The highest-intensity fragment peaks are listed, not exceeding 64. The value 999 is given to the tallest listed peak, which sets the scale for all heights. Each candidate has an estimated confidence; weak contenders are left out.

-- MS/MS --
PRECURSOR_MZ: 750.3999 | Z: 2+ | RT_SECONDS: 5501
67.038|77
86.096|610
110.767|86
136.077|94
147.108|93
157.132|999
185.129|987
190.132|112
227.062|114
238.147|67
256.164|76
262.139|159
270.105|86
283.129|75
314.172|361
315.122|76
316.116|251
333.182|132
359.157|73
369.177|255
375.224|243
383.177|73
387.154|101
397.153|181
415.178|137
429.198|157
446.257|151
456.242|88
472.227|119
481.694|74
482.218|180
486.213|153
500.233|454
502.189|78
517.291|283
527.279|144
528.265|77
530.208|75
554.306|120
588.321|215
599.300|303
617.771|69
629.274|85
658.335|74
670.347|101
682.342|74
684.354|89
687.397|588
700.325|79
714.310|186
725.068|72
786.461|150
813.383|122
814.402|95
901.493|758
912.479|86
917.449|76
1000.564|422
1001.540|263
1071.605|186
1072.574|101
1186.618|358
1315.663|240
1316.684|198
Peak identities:
ion	m/z
immonium L/I	86.10
a2	157.13
b2	185.13
AAI internal	256.16
y2	262.14
b3	314.17
y3	375.22
EDAV internal	415.18
b4	429.20
y4	446.26
b5-H2O	482.22
b5	500.23
y5	517.29
y6	588.32
b6	599.30
y13++	658.34
y7	687.40
y8	786.46
b8	813.38
y9	901.49
b9	912.48
y10	1000.56
y11	1071.61
y12	1186.62
y13	1315.66
Shortlist:
1. AIEDAVDVVAAAIDK (0.99)
Mods: none; Formula: C65H110N16O24; Monoisotopic mass: 1498.7879 Da; Error: -1.8 ppm; Share of listed intensity explained: 66%; Backbone bonds with an ion: 12 of 14; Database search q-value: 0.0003; Observed mass: 1498.785 Da

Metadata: Material from Haloferax mediterranei ATCC 33500 was analysed. Recorded for this sample: strain: R-4 (ATCC 33500); material: membrane fraction (detergent micelles); genotype: wild type; treatment: anaerobic with 50 mM nitrate (denitrifying); time: 6 days anaerobic incubation; medium: 20% salt water with 0.5% yeast extract; extract: Triton X-100 solubilised membrane proteins; method: reversed-phase peptide LC, positive ESI QTOF, Auto MS/MS. The digesting enzyme was trypsin. Peptide fragmentation: CID.